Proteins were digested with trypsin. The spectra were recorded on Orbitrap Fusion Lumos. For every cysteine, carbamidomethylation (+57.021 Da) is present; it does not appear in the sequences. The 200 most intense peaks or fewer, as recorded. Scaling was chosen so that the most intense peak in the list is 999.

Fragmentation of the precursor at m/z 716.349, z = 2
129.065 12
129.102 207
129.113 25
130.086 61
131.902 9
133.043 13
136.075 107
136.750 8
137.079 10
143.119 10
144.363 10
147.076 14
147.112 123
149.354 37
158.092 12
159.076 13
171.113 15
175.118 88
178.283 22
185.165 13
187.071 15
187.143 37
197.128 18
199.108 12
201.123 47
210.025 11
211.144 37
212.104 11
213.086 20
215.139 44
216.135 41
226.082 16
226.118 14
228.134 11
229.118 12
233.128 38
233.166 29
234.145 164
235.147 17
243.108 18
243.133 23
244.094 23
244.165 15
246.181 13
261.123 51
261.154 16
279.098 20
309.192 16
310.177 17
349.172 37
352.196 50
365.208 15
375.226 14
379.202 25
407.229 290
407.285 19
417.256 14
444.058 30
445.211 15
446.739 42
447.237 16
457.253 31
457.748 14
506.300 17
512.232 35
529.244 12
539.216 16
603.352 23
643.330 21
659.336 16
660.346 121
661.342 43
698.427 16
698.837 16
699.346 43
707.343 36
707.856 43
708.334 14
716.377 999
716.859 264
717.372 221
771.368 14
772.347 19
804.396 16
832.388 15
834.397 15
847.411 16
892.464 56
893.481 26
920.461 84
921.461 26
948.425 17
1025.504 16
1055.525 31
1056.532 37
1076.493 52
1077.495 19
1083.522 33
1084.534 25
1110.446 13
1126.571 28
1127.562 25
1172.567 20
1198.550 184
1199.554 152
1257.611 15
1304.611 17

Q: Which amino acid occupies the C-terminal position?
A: K (lysine).

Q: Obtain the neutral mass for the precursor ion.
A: The calculation (m/z − 1.00728) × 2 returns 1430.683 Da.

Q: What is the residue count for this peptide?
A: Residue count: 11.

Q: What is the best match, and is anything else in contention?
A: FLRENPYYDSK - near certain

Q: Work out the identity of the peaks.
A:
- 129.10: y1-H2O
- 129.11: immonium R
- 130.09: y1-NH3
- 136.08: immonium Y
- 137.08: immonium Y+i
- 147.11: y1
- 216.14: y2-H2O
- 233.17: a2
- 234.15: y2
- 235.15: y2+i
- 349.17: y3
- 379.20: b6^2
- 417.26: b3
- 512.23: y4
- 539.22: int. PYYD
- 660.35: b5
- 707.34: precursor-H2O^2
- 772.35: y6
- 892.46: a7
- 920.46: b7
- 921.46: b7+i
- 1055.53: a8
- 1056.53: a8+i
- 1083.52: b8
- 1084.53: b8+i
- 1198.55: b9
- 1199.55: b9+i